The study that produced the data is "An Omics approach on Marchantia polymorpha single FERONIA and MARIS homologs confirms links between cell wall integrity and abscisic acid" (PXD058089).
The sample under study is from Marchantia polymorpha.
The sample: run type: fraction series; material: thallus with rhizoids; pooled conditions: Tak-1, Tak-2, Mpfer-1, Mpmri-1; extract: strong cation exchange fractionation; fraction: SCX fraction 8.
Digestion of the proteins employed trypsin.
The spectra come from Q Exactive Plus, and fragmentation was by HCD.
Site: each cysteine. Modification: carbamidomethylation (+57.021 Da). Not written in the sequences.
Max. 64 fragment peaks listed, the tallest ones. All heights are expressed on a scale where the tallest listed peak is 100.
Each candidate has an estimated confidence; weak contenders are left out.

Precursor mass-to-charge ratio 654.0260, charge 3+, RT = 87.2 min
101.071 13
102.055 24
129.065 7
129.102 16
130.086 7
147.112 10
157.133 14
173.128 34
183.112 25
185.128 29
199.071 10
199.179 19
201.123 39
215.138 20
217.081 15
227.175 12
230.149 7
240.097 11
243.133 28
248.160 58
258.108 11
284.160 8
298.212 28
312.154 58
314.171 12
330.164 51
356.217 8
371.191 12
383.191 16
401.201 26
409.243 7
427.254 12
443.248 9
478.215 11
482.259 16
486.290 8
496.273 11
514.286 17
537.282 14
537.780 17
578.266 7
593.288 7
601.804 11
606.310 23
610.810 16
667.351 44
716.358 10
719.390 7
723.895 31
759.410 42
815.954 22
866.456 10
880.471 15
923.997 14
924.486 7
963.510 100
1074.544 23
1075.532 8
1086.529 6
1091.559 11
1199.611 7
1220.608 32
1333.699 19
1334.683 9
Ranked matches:
1. LSELALLEQPFIKDDTK - 0.99
Molecular formula: C89H146N20O29
Monoisotopic mass: 1959.0565 Da
Cleavages seen: 15 of 16
Protein match: Elongation factor Ts, mitochondrial (EFTS, A0A176WAV9)
Protein positions: 1390-1406
Taxon: Marchantia polymorpha
Precursor neutral mass: 1959.056 Da
Residues whose order the peaks leave open: none
Peaks accounted for:
101.071 → imm Q
102.055 → imm E
129.102 → y1-H2O
130.086 → y1-NH3
147.112 → y1
157.133 → int. LA-CO
173.128 → a2
183.112 → b2-H2O
185.128 → int. LA
199.071 → int. SE-H2O
199.179 → int. LL-CO
201.123 → b2
215.138 → int. EL-CO
217.081 → int. SE
227.175 → int. LL
230.149 → y2-H2O
240.097 → int. EQ-H2O
243.133 → int. EL
248.160 → y2
258.108 → int. EQ
298.212 → int. LAL
312.154 → b3-H2O
314.171 → int. ELA
330.164 → b3
356.217 → int. LLE
371.191 → int. LEQ
401.201 → int. SELA
427.254 → int. ELAL
443.248 → b4
478.215 → y4
482.259 → y8^2
486.290 → a5
496.273 → b5-H2O
514.286 → b5
537.282 → y9-H2O^2
537.780 → y9-NH3^2
601.804 → y10-H2O^2
606.310 → y5
610.810 → y10^2
667.351 → y11^2
716.358 → int. PFIKDD
719.390 → y6
723.895 → y12^2
759.410 → y13^2
815.954 → y14^2
866.456 → y7
880.471 → y15^2
923.997 → y16^2
963.510 → y8
1074.544 → y9-NH3
1091.559 → y9
1220.608 → y10
1333.699 → y11